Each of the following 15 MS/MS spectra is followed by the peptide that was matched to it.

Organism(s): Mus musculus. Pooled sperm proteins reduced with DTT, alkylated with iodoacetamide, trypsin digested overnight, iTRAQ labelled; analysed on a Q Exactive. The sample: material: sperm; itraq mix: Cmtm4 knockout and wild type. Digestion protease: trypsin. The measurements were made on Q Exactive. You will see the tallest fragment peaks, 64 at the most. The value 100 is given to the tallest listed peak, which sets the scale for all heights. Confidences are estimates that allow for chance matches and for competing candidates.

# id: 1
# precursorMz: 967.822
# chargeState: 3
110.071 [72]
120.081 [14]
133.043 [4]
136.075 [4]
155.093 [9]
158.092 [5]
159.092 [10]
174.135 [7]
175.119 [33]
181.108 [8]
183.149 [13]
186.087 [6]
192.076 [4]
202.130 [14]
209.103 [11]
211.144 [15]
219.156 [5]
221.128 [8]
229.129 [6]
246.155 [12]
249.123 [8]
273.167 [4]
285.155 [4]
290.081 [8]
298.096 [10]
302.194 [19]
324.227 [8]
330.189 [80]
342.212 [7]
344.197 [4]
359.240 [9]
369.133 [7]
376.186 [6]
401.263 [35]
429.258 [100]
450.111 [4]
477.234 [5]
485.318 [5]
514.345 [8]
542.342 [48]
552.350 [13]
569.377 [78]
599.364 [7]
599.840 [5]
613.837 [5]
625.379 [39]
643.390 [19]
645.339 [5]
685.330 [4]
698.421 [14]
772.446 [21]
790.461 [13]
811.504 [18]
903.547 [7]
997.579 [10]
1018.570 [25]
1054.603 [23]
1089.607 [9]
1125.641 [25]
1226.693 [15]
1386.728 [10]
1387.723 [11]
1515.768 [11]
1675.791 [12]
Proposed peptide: [iTRAQ4plex]-GQVITFLDAHC[Carbamidomethyl]EC[Carbamidomethyl]TAGWLEPLLAR, 99%
Stretches of unproven order: C11-E12, P20-L21
Peak identities: 429.258 -> b3, 330.189 -> b2, 569.377 -> y5, 110.071 -> Imm-H, 542.342 -> b4, 625.379 -> b5-H2O, 401.263 -> a3, 175.119 -> y1, 1018.570 -> b8, 1125.641 -> y10, 1054.603 -> y9, 772.446 -> b6-H2O, 302.194 -> a2, 643.390 -> b5, 811.504 -> y7, 211.144 -> internal-PL, 1226.693 -> y11, 698.421 -> y6, 120.081 -> Imm-F, 202.130 -> b1, 183.149 -> internal-PL-CO, 552.350 -> y5-NH3, 790.461 -> b6, 246.155 -> y2, 209.103 -> internal-AH, 1387.723 -> y12 M+1, 1386.728 -> y12, 159.092 -> Imm-W, 997.579 -> y8, 298.096 -> internal-HC[Carbamidomethyl], 1089.607 -> b9, 359.240 -> y3, 290.081 -> internal-C[Carbamidomethyl]E, 324.227 -> internal-PLL, 181.108 -> internal-AH-CO, 249.123 -> internal-TF, 514.345 -> a4, 221.128 -> internal-TF-CO, 903.547 -> b7, 342.212 -> y3-NH3, 369.133 -> internal-AHC[Carbamidomethyl], 174.135 -> a1, 376.186 -> internal-FLD, 229.129 -> y2-NH3, 158.092 -> y1-NH3, 477.234 -> internal-TFLD, 613.837 -> b10(2+), 133.043 -> Imm-C(cam), 450.111 -> internal-C[Carbamidomethyl]EC[Carbamidomethyl]

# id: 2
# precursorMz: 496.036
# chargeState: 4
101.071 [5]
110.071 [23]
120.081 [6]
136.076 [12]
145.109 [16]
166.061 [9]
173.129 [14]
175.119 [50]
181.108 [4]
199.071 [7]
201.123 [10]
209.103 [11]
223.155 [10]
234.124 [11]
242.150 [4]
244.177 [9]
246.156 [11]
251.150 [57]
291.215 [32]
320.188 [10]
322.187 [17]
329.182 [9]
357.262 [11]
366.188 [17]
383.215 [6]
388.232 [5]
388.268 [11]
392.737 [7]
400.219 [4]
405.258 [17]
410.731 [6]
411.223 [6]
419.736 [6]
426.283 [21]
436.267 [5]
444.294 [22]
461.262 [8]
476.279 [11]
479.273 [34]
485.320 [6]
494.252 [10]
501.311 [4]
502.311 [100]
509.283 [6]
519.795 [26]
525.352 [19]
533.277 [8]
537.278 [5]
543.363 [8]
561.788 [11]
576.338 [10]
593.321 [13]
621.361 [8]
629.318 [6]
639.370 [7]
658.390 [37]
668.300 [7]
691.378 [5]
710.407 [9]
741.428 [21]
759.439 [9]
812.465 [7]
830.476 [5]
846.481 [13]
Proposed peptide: [iTRAQ4plex]-VLSVDTALSIQAHPNK[iTRAQ4plex], 99%
Stretches of unproven order: none
Peak identities: 502.311 -> y3, 658.390 -> b5, 291.215 -> y1, 519.795 -> y8(2+), 110.071 -> Imm-H, 444.294 -> b3, 741.428 -> b6-H2O, 426.283 -> b3-H2O, 525.352 -> b4-H2O, 405.258 -> y2, 145.109 -> cleaved tag, 173.129 -> internal-LS-CO, 476.279 -> y7(2+), 209.103 -> internal-AH, 357.262 -> b2, 201.123 -> internal-LS, 320.188 -> y4(2+), 576.338 -> y9(2+), 244.177 -> b1, 759.439 -> b6, 710.407 -> y5, 329.182 -> internal-SIQ, 543.363 -> b4, 621.361 -> y4-H2O, 812.465 -> b7-H2O, 639.370 -> y4, 411.223 -> y6-NH3(2+), 419.736 -> y6(2+), 101.071 -> Imm-Q, 830.476 -> b7, 388.232 -> y2-NH3, 242.150 -> internal-IQ, 400.219 -> internal-SIQA, 181.108 -> internal-AH-CO

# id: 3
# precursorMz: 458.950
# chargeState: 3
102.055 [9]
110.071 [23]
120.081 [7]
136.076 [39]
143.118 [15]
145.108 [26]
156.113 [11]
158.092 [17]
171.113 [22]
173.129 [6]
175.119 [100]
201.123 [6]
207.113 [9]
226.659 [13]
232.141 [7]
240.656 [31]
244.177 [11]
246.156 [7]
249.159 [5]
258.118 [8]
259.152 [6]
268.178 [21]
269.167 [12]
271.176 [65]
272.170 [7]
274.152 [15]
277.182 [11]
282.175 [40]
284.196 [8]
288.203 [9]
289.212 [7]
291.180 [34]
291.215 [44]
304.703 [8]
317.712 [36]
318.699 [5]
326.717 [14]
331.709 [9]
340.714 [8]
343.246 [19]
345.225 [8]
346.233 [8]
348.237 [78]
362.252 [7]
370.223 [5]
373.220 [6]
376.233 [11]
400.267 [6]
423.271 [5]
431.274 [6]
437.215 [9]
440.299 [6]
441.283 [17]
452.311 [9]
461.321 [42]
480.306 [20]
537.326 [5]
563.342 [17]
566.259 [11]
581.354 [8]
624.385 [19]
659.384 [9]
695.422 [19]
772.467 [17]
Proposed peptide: [iTRAQ4plex]-VVHTVAYLGK[iTRAQ4plex], 99%
Stretches of unproven order: none
Peak identities: 348.237 -> y2, 291.215 -> y1, 461.321 -> y3, 282.175 -> b4-H2O(2+), 136.076 -> Imm-Y, 291.180 -> b4(2+), 240.656 -> b3(2+), 145.108 -> cleaved tag, 110.071 -> Imm-H, 171.113 -> internal-VA, 480.306 -> b3, 624.385 -> y4, 695.422 -> y5, 343.246 -> b2, 563.342 -> b4-H2O, 143.118 -> internal-VA-CO, 376.233 -> b6(2+), 244.177 -> b1, 452.311 -> a3, 331.709 -> b5-H2O(2+), 340.714 -> b5(2+), 581.354 -> b4, 173.129 -> internal-TV-CO, 201.123 -> internal-TV

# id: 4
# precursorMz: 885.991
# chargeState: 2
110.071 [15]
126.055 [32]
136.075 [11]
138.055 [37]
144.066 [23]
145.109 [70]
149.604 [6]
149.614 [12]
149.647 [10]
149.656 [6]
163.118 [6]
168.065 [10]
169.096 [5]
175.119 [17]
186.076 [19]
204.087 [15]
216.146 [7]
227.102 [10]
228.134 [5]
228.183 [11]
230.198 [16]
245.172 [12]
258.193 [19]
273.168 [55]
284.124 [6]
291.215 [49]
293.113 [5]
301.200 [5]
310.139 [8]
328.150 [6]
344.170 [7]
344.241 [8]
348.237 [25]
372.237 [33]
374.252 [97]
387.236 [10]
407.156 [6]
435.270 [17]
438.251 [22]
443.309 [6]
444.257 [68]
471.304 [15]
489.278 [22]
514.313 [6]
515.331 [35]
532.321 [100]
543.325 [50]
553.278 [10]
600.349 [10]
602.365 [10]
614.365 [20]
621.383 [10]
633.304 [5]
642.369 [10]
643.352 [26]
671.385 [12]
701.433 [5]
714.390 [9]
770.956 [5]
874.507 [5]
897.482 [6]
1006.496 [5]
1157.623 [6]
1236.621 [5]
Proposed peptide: [iTRAQ4plex]-IEGVAGPETLQPSGK[iTRAQ4plex], 99%
Stretches of unproven order: P7-E8, T9-Q11
Peak identities: 532.321 -> y4, 145.109 -> cleaved tag, 444.257 -> b3, 543.325 -> b4, 291.215 -> y1, 515.331 -> a4, 643.352 -> y5-NH3, 348.237 -> y2, 614.365 -> b5, 258.193 -> b1, 435.270 -> y3, 230.198 -> a1, 671.385 -> b6, 387.236 -> b2, 642.369 -> y5-H2O, 310.139 -> internal-PET-H2O, 1157.623 -> y10, 897.482 -> b8, 328.150 -> internal-PET, 284.124 -> internal-GPE, 514.313 -> y4-H2O, 228.134 -> internal-GVA, 874.507 -> y7

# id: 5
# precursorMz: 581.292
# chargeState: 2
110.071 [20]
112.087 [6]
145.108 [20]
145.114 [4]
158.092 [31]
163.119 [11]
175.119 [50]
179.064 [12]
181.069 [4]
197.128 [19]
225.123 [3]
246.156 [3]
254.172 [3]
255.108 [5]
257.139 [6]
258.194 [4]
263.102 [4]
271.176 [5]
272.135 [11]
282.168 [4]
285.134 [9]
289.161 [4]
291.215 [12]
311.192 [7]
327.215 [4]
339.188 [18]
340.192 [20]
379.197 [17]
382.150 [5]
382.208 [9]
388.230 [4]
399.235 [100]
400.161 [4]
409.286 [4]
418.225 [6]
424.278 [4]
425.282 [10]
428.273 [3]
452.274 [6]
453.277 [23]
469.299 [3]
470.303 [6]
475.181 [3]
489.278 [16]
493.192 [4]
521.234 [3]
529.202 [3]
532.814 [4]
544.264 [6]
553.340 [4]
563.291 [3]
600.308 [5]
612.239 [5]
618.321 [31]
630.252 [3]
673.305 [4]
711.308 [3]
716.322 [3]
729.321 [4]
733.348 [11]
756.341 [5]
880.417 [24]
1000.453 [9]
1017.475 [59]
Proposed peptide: [iTRAQ4plex]-HFDETVNR, 99%
Stretches of unproven order: none
Peak identities: 175.119 -> y1, 158.092 -> y1-NH3, 618.321 -> y5, 880.417 -> y7, 110.071 -> Imm-H, 145.108 -> cleaved tag, 489.278 -> y4, 272.135 -> y2-NH3, 733.348 -> y6, 112.087 -> Imm-R-NH3, 544.264 -> b3, 756.341 -> b5-H2O, 600.308 -> y5-H2O, 289.161 -> y2, 388.230 -> y3, 282.168 -> b1, 673.305 -> b4, 493.192 -> internal-FDET, 716.322 -> y6-NH3, 254.172 -> a1

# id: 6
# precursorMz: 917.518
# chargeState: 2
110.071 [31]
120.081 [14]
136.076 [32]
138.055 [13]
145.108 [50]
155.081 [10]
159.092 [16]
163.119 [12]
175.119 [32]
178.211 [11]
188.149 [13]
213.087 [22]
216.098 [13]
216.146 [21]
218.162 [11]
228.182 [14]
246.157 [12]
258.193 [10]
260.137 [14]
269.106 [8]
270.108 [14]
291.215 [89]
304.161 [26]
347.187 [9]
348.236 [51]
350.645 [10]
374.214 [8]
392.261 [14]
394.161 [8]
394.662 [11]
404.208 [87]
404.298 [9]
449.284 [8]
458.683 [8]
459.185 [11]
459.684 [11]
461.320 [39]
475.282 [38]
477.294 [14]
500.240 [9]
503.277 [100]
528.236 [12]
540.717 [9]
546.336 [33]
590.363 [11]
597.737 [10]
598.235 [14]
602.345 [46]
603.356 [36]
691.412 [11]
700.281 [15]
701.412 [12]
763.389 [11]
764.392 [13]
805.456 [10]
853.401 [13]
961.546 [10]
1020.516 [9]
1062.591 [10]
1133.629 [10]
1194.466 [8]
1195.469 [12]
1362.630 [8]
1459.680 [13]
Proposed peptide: [iTRAQ4plex]-AMGVVVATGVNTEIGK[iTRAQ4plex], 99%
Stretches of unproven order: G9-V10
Peak identities: 503.277 -> b4, 291.215 -> y1, 404.208 -> b3, 348.236 -> y2, 145.108 -> cleaved tag, 602.345 -> b5, 461.320 -> y3, 475.282 -> a4, 216.146 -> b1, 188.149 -> a1, 216.098 -> internal-NT, 701.412 -> b6, 691.412 -> y5, 590.363 -> y4, 961.546 -> y8, 805.456 -> y6, 1062.591 -> y9, 1133.629 -> y10, 347.187 -> b2

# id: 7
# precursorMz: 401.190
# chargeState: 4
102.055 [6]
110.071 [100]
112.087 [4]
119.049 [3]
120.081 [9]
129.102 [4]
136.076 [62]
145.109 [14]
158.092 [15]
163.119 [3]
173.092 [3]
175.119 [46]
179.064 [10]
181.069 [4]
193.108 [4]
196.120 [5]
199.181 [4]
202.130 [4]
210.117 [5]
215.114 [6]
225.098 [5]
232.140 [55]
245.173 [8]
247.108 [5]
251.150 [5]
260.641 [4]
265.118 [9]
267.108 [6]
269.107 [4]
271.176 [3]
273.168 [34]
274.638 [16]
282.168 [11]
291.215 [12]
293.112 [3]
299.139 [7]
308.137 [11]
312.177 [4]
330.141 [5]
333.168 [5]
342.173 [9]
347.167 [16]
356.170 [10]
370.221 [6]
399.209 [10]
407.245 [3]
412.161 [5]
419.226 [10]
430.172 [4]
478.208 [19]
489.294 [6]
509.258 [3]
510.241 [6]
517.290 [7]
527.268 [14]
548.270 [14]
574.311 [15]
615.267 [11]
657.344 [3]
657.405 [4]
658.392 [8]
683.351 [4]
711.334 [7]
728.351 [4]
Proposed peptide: [iTRAQ4plex]-HHEYYLHMDGR, 99%
Stretches of unproven order: none
Peak identities: 110.071 -> Imm-H, 136.076 -> Imm-Y, 232.140 -> y2, 175.119 -> y1, 478.208 -> y4, 274.638 -> b3(2+), 347.167 -> y3, 158.092 -> y1-NH3, 145.109 -> cleaved tag, 548.270 -> b3, 308.137 -> y5(2+), 282.168 -> b1, 615.267 -> y5, 356.170 -> b4(2+), 419.226 -> b2, 265.118 -> internal-EY-CO, 711.334 -> b4, 215.114 -> y2-NH3, 102.055 -> Imm-E, 267.108 -> internal-HE, 330.141 -> y3-NH3, 251.150 -> internal-LH, 210.117 -> b2(2+), 412.161 -> internal-HEY-H2O, 728.351 -> y6, 112.087 -> Imm-R-NH3, 269.107 -> internal-HM, 430.172 -> internal-HEY, 293.112 -> internal-EY

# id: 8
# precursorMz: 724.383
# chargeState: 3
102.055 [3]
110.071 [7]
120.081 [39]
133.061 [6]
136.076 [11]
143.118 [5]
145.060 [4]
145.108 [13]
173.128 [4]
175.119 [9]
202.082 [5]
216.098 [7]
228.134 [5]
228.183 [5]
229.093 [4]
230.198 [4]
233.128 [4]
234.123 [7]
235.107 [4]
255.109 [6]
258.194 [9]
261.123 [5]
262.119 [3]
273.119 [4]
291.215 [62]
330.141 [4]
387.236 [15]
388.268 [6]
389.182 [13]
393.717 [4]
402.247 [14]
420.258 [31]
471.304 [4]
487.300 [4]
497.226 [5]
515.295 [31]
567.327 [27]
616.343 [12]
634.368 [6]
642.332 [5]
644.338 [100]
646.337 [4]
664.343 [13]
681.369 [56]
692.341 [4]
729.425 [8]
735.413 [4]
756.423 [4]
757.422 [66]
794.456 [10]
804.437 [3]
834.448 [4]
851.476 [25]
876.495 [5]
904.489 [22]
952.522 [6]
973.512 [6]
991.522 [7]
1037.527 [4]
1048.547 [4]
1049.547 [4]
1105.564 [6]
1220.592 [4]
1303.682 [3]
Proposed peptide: [iTRAQ4plex]-LEQELFSGGNTGINFEK[iTRAQ4plex], 90%
Stretches of unproven order: none
Peak identities: 644.338 -> b4, 757.422 -> b5, 291.215 -> y1, 681.369 -> y4, 120.081 -> Imm-F, 515.295 -> b3, 420.258 -> y2, 567.327 -> y3, 851.476 -> y6, 904.489 -> b6, 387.236 -> b2, 402.247 -> y2-H2O, 145.108 -> cleaved tag, 664.343 -> y4-NH3, 616.343 -> a4, 794.456 -> y5, 258.194 -> b1, 729.425 -> a5, 991.522 -> b7, 216.098 -> internal-NT, 234.123 -> internal-NF-CO, 973.512 -> b7-H2O, 952.522 -> y7, 1105.564 -> b9, 255.109 -> internal-GNT-H2O, 876.495 -> a6, 228.134 -> internal-IN, 202.082 -> internal-SGG, 273.119 -> internal-GNT, 487.300 -> a3, 230.198 -> a1, 235.107 -> internal-FS, 145.060 -> internal-SG, 1049.547 -> y8-NH3, 834.448 -> y6-NH3, 1048.547 -> b8, 229.093 -> internal-GGN, 330.141 -> internal-GGNT, 102.055 -> Imm-E, 262.119 -> internal-NF

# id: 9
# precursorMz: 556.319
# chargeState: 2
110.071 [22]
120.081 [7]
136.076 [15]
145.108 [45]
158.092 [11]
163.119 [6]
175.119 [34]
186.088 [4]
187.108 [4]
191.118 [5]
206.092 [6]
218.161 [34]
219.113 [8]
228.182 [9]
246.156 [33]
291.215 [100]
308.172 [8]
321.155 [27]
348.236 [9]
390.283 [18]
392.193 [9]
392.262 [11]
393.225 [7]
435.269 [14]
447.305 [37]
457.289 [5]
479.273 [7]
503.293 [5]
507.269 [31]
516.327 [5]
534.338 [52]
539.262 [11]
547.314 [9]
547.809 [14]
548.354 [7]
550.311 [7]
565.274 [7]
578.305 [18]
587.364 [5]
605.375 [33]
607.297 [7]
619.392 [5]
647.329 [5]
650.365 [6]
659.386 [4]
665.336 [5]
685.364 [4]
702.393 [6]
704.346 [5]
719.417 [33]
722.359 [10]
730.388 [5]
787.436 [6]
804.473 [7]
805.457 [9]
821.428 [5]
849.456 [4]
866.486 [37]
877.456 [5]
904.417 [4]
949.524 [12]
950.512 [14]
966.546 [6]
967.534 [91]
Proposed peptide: [iTRAQ4plex]-TFNASGVK[iTRAQ4plex], 99%
Stretches of unproven order: none
Peak identities: 291.215 -> y1, 534.338 -> y4, 145.108 -> cleaved tag, 447.305 -> y3, 866.486 -> y7, 218.161 -> a1, 246.156 -> b1, 605.375 -> y5, 719.417 -> y6, 507.269 -> b3, 390.283 -> y2, 578.305 -> b4, 547.809 -> precursor-NH3(2+), 158.092 -> internal-NA-CO, 722.359 -> b6, 547.314 -> precursor-H2O(2+), 550.311 -> a4, 393.225 -> b2, 479.273 -> a3, 120.081 -> Imm-F, 702.393 -> y6-NH3, 647.329 -> b5-H2O, 704.346 -> b6-H2O, 516.327 -> y4-H2O, 665.336 -> b5, 821.428 -> b7, 587.364 -> y5-H2O, 849.456 -> y7-NH3, 186.088 -> internal-NA

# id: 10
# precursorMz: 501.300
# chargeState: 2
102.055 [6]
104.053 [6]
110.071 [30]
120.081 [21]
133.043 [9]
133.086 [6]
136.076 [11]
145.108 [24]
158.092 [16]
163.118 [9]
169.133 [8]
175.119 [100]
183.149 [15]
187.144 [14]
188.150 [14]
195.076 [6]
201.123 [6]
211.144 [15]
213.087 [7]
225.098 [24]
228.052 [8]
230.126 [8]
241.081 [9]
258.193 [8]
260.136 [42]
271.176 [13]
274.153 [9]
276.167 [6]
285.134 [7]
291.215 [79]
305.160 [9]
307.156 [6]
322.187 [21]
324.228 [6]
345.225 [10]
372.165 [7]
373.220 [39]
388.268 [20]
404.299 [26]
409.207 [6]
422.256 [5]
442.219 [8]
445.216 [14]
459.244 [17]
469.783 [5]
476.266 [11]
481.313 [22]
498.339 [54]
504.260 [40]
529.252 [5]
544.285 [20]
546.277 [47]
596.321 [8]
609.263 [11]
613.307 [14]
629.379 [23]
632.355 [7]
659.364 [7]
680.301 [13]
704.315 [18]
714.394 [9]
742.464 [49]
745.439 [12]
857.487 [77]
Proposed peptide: [iTRAQ4plex]-DLMPLLR, 98%
Stretches of unproven order: P4-L5
Peak identities: 175.119 -> y1, 498.339 -> y4, 742.464 -> y6, 260.136 -> b1, 504.260 -> b3, 373.220 -> b2, 145.108 -> cleaved tag, 629.379 -> y5, 481.313 -> y4-NH3, 158.092 -> y1-NH3, 271.176 -> y2-NH3, 476.266 -> a3, 345.225 -> a2, 714.394 -> b5, 104.053 -> Imm-M, 324.228 -> internal-PLL

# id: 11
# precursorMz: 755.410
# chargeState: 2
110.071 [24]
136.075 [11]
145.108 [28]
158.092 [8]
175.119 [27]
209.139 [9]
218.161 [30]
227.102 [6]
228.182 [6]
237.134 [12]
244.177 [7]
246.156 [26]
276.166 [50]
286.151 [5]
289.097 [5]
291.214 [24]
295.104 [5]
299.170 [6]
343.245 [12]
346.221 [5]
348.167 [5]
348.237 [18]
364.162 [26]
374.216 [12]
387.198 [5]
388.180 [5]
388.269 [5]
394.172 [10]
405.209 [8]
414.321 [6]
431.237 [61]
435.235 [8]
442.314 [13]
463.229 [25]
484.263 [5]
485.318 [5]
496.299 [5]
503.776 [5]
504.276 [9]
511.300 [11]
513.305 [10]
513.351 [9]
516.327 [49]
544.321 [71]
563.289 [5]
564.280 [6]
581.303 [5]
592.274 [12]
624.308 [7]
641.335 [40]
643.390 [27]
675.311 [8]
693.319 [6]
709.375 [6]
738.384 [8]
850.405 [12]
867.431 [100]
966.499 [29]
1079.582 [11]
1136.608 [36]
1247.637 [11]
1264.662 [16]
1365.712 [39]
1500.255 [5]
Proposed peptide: [iTRAQ4plex]-TQGLVPEHVETR, 99%
Stretches of unproven order: P6-E7
Peak identities: 867.431 -> y7, 544.321 -> b4, 431.237 -> b3, 276.166 -> y2, 516.327 -> a4, 641.335 -> y5, 1136.608 -> y10, 218.161 -> a1, 966.499 -> y8, 145.108 -> cleaved tag, 175.119 -> y1, 643.390 -> b5, 364.162 -> internal-PEH, 246.156 -> b1, 463.229 -> internal-VPEH, 110.071 -> Imm-H, 1264.662 -> y11, 237.134 -> internal-HV, 850.405 -> y7-NH3, 592.274 -> internal-PEHVE, 374.216 -> b2, 1247.637 -> y11-NH3, 1079.582 -> y9, 209.139 -> internal-HV-CO, 504.276 -> y4, 405.209 -> y3, 158.092 -> y1-NH3, 624.308 -> y5-NH3, 299.170 -> internal-QGL, 227.102 -> internal-PE, 693.319 -> internal-PEHVET, 503.776 -> b8(2+), 388.180 -> y3-NH3, 346.221 -> a2, 387.198 -> y3-H2O

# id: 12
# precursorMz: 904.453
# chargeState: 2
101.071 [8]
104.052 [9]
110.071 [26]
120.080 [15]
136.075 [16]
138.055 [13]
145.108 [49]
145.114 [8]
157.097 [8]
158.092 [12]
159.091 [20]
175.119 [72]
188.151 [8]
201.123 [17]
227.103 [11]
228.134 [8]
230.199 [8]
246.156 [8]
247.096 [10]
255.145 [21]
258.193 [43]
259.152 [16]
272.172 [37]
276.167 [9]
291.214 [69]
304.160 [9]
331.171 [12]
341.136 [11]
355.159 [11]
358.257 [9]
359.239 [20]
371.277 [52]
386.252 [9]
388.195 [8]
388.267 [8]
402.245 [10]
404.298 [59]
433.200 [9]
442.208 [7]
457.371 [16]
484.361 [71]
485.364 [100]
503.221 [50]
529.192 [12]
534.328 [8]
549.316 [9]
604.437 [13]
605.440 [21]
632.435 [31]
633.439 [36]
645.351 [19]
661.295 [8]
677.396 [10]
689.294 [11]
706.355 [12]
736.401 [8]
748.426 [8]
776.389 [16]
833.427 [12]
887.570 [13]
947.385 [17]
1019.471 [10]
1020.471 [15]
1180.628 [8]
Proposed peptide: [iTRAQ4plex]-NEDWEEIASADLK[iTRAQ4plex], 99%
Stretches of unproven order: S9-D11
Peak identities: 291.214 -> y1, 404.298 -> y2, 503.221 -> b3, 145.108 -> cleaved tag, 159.091 -> Imm-W, 947.385 -> b6, 259.152 -> b1, 689.294 -> b4, 677.396 -> y5, 388.195 -> b2, 748.426 -> y6

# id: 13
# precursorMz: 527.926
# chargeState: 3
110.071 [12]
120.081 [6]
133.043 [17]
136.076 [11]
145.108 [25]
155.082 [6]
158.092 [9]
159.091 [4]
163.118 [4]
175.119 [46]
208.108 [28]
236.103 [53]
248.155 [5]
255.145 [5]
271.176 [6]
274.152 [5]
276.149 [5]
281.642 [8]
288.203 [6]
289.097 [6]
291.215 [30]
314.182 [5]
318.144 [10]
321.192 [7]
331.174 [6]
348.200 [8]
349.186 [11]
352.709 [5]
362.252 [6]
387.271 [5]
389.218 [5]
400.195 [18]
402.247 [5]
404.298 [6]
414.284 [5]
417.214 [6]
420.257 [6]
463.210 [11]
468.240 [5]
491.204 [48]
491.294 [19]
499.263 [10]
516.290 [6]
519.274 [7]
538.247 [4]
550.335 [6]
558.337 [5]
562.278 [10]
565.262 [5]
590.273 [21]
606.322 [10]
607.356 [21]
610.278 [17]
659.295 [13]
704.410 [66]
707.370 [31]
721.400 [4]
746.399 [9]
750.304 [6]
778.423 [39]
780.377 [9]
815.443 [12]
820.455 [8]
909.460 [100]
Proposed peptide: [iTRAQ4plex]-EGC[Carbamidomethyl]VC[Carbamidomethyl]QPGYVLR, 99%
Stretches of unproven order: none
Peak identities: 704.410 -> y6, 491.204 -> b3, 175.119 -> y1, 145.108 -> cleaved tag, 607.356 -> y5, 590.273 -> b4, 133.043 -> Imm-C(cam), 815.443 -> y7-NH3, 463.210 -> a3, 136.076 -> Imm-Y, 562.278 -> a4, 318.144 -> internal-PGY, 158.092 -> y1-NH3, 271.176 -> y2-NH3, 550.335 -> y4, 417.214 -> internal-PGYV, 288.203 -> y2, 750.304 -> b5, 331.174 -> b2, 387.271 -> y3, 352.709 -> y6(2+), 274.152 -> b1

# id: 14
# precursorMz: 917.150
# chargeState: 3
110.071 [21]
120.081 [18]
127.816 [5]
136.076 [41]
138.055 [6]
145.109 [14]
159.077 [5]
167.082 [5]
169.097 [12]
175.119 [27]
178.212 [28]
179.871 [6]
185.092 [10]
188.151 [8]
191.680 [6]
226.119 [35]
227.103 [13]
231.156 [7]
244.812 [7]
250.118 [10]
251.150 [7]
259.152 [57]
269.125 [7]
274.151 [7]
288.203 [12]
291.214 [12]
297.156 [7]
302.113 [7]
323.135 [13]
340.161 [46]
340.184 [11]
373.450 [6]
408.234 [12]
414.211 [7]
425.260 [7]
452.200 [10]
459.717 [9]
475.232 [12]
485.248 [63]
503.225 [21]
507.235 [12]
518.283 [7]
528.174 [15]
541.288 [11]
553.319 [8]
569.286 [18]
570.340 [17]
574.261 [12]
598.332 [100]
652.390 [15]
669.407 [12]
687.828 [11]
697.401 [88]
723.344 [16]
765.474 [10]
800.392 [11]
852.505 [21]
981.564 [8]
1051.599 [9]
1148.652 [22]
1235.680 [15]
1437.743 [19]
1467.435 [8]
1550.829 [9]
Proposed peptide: [iTRAQ4plex]-NPELVPQNYISDSPAQSIVQHLR, 99%
Stretches of unproven order: P2-E3, P6-Y9, S11-D12, A15-Q16
Peak identities: 598.332 -> b4, 697.401 -> b5, 485.248 -> b3, 259.152 -> b1, 340.161 -> internal-PQN, 136.076 -> Imm-Y, 226.119 -> internal-PQ, 175.119 -> y1, 1148.652 -> y10, 110.071 -> Imm-H, 852.505 -> y7, 503.225 -> internal-PQNY, 1437.743 -> y13, 570.340 -> a4, 1235.680 -> y11, 652.390 -> y5, 145.109 -> cleaved tag, 227.103 -> internal-PE, 408.234 -> y3-NH3, 169.097 -> internal-PA, 669.407 -> a5, 288.203 -> y2, 340.184 -> internal-PEL, 765.474 -> y6, 185.092 -> internal-SP, 1051.599 -> y9, 1550.829 -> y14, 553.319 -> y4, 297.156 -> internal-PAQ, 231.156 -> a1, 251.150 -> internal-HL, 425.260 -> y3, 167.082 -> internal-SP-H2O

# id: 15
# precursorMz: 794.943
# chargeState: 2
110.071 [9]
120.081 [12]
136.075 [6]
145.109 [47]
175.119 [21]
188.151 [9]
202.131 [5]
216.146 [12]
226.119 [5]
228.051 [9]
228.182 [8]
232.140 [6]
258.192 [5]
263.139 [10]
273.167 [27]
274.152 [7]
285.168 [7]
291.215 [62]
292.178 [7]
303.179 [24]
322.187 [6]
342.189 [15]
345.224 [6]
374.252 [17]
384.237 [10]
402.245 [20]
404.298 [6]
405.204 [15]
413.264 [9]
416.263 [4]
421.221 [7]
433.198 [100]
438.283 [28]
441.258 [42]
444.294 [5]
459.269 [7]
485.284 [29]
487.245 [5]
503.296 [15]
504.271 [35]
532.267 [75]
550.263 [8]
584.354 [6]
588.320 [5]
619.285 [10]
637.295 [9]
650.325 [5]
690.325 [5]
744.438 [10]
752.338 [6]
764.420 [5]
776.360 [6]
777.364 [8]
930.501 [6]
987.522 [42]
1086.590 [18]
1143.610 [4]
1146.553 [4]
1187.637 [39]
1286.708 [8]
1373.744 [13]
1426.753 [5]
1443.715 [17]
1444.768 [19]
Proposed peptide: [iTRAQ4plex]-ASVTVGGEQISAIGR, 99%
Stretches of unproven order: G7-E8, Q9-I10
Peak identities: 145.109 -> cleaved tag, 987.522 -> y10, 1187.637 -> y12, 485.284 -> b4-H2O, 303.179 -> b2, 175.119 -> y1, 402.245 -> b3, 1086.590 -> b10, 374.252 -> a3, 503.296 -> b4, 1373.744 -> y14, 216.146 -> b1, 384.237 -> b3-H2O, 744.438 -> y7, 188.151 -> a1, 1286.708 -> y13, 285.168 -> b2-H2O, 930.501 -> y9, 584.354 -> b5-H2O, 345.224 -> y3, 232.140 -> y2, 416.263 -> y4